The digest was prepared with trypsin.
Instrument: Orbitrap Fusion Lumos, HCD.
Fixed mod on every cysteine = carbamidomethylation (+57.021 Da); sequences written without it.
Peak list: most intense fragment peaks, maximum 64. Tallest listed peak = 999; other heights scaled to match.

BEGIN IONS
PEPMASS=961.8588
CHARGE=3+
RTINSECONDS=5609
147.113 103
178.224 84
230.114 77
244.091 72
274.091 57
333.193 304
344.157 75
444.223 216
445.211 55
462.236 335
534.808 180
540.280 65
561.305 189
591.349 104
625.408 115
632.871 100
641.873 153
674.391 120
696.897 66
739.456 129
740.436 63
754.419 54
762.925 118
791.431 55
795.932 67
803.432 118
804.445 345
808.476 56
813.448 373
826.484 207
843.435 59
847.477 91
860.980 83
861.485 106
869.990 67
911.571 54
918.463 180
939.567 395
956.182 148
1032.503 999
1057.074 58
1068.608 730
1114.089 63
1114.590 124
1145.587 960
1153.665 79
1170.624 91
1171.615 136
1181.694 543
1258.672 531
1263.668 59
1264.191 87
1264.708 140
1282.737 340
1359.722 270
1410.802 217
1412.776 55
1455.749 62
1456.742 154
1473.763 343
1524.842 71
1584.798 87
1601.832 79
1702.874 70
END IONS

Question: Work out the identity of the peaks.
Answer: 147.113 -> y1+, 230.114 -> internal TQ, 333.193 -> y2+, 344.157 -> internal TQN, 444.223 -> y3-H2O+, 445.211 -> y3-NH3+, 462.236 -> y3+, 534.808 -> b9++, 561.305 -> y4+, 591.349 -> b10++, 625.408 -> b5+, 632.871 -> b11-H2O++, 641.873 -> b11++, 674.391 -> y5+, 696.897 -> b12-H2O++, 739.456 -> b6+, 754.419 -> b13-NH3++, 762.925 -> b13++, 803.432 -> y6+, 804.445 -> b14-H2O++, 808.476 -> b7-H2O+, 813.448 -> b14++, 826.484 -> b7+, 860.980 -> b15-H2O++, 861.485 -> b15-NH3++, 869.990 -> b15++, 911.571 -> a8+, 918.463 -> y7+, 939.567 -> b8+, 956.182 -> parent-NH3+++, 1032.503 -> y8+, 1068.608 -> b9+, 1145.587 -> y9+, 1181.694 -> b10+, 1258.672 -> y10+, 1282.737 -> b11+, 1359.722 -> y11+, 1410.802 -> b12+, 1455.749 -> y12-H2O+, 1456.742 -> y12-NH3+, 1473.763 -> y12+, 1524.842 -> b13+, 1584.798 -> y13-NH3+, 1601.832 -> y13+, 1702.874 -> y14+

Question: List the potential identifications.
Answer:
1. IRELLNSIELTQNTLINDELVEWK 0.99

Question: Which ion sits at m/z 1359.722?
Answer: mz=1359.722; ion=y11+; description=the last 11 residues (TLINDELVEWK), charge 1+

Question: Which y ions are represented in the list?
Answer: y1, y2, y3, y4, y5, y6, y7, y8, y9, y10, y11, y12, y13 and y14.

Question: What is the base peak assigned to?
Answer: m/z 1032.503: y8+, the last 8 residues (NDELVEWK), charge 1+.

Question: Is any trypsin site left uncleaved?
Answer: 1 left uncut: after R2.